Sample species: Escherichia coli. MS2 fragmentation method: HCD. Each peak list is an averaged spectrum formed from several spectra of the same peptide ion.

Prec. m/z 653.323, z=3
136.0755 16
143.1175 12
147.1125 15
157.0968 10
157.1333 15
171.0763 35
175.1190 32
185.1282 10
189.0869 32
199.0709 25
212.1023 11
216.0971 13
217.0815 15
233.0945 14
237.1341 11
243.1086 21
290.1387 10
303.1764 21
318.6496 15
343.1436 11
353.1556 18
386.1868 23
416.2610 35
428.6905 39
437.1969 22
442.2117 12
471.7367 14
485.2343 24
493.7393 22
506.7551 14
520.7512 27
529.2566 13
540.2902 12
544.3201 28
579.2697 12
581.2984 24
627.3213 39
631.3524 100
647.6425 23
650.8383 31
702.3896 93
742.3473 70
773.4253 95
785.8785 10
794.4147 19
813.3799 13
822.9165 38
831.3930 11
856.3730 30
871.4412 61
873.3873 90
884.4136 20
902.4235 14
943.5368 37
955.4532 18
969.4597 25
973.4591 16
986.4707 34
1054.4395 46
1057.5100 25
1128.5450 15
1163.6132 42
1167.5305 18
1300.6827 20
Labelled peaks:
175.1190  y1
303.1764  y2
416.2610  y3
544.3201  y4
631.3524  y5
702.3896  y6
773.4253  y7
943.5368  y9
1163.6132  y11
1300.6827  y12
650.8383  y12(2+)
822.9165  y16(2+)
871.4412  y17(2+)
581.2984  y17(3+)
217.0815  b2
199.0709  b2-H2O
1054.4395  b11-H2O
1167.5305  b12-H2O
189.0869  a2
647.6425  p-NH3(3+)
157.1333  internal-LA-CO
185.1282  internal-LA
212.1023  internal-PGG
216.0971  internal-SQ
237.1341  internal-VH
343.1436  internal-PGGM
442.2117  internal-PGGMV
579.2697  internal-PGGMVH
136.0755  imm. Y
Hits:
#1 ESPGGMVHGYGLAASQLQR	0.99
Mods: none; Chemical formula: C83H132N26O27S; Explained intensity: 53%; Bond coverage: 12 of 18; Source protein: Probable protease SohB (sohB, P0AG14); Protein's organism: Escherichia coli